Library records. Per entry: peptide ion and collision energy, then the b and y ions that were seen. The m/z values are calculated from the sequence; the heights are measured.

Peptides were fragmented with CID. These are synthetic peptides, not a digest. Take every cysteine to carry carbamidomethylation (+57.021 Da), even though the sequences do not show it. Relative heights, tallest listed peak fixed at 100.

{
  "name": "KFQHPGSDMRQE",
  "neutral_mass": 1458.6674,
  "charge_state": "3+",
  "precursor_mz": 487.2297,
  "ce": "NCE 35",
  "mz": [276.119, 339.647, 391.701, 432.220, 460.201, 528.730, 541.288, 563.261, 592.785, 656.814, 666.294, 678.288, 765.320, 822.341, 919.394],
  "h": [2, 5, 2, 9, 5, 19, 100, 42, 7, 7, 72, 9, 19, 19, 19],
  "ann": ["y2", "y5++", "b7++", "y3", "y8++", "y9++", "b4", "y4", "b10++", "b11++", "y11++", "y5", "y6", "y7", "y8"]
}

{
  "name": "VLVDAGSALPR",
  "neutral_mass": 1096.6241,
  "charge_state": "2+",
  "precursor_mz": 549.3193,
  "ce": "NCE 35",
  "mz": [175.119, 213.160, 272.172, 312.228, 385.256, 427.255, 443.243, 456.293, 498.292, 499.785, 543.325, 555.314, 600.346, 642.346, 671.383, 713.383, 786.410, 826.467, 885.479, 923.520, 998.563],
  "h": [4, 40, 71, 16, 43, 15, 31, 25, 36, 16, 20, 4, 83, 10, 30, 25, 78, 58, 100, 2, 2],
  "ann": ["y1", "b2", "y2", "b3", "y3", "b4", "y9++", "y4", "b5", "y10++", "y5", "b6", "y6", "b7", "y7", "b8", "y8", "b9", "y9", "b10", "y10"]
}

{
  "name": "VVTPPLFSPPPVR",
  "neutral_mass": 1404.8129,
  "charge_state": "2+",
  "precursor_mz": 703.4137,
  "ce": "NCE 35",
  "mz": [300.192, 505.295, 553.821, 565.346, 604.345, 607.381, 652.378, 653.880, 754.450, 799.446, 841.482, 1009.583, 1106.636, 1207.683],
  "h": [1, 2, 100, 9, 43, 2, 8, 3, 5, 3, 5, 4, 7, 3],
  "ann": ["b3", "y9++", "y10++", "y5", "y11++", "b6", "y6", "y12++", "b7", "y7", "b8", "y9", "y10", "y11"]
}

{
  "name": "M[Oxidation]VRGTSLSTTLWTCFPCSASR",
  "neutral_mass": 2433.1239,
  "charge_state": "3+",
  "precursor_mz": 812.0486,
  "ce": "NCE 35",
  "mz": [262.151, 324.660, 333.188, 339.155, 381.202, 403.212, 412.690, 420.220, 424.718, 460.234, 475.242, 492.705, 525.766, 543.229, 561.281, 580.251, 582.308, 636.268, 648.313, 675.348, 677.304, 692.810, 725.872, 743.334, 761.397, 793.858, 805.887, 824.372, 837.374, 848.429, 879.421, 893.916, 927.948, 937.432, 949.477, 984.403, 987.956, 1007.963, 1016.467, 1050.525, 1051.479, 1085.450, 1086.997, 1094.517, 1130.513, 1144.052, 1163.609, 1271.530, 1349.688, 1384.614, 1450.736, 1610.766, 1757.835],
  "h": [4, 2, 4, 10, 2, 3, 10, 8, 2, 2, 3, 8, 13, 13, 4, 9, 20, 35, 27, 45, 100, 22, 40, 13, 23, 65, 4, 47, 8, 9, 66, 8, 7, 8, 8, 47, 9, 15, 7, 22, 26, 45, 41, 9, 8, 5, 24, 31, 10, 4, 2, 2, 2],
  "ann": ["y2", "b6++", "y3", "y6++", "b7++", "b3", "y7++", "y4", "b8++", "b4", "b9++", "y8++", "b10++", "y9++", "b5", "y5", "b11++", "y10++", "b6", "b12++", "y6", "y11++", "b13++", "y12++", "b7", "y13++", "b14++", "y7", "y14++", "b8", "b15++", "y15++", "b16++", "y16++", "b9", "y8", "y17++", "b17++", "y18++", "b10", "b18++", "y9", "b19++", "y19++", "b20++", "y20++", "b11", "y10", "b12", "y11", "b13", "b14", "b15"]
}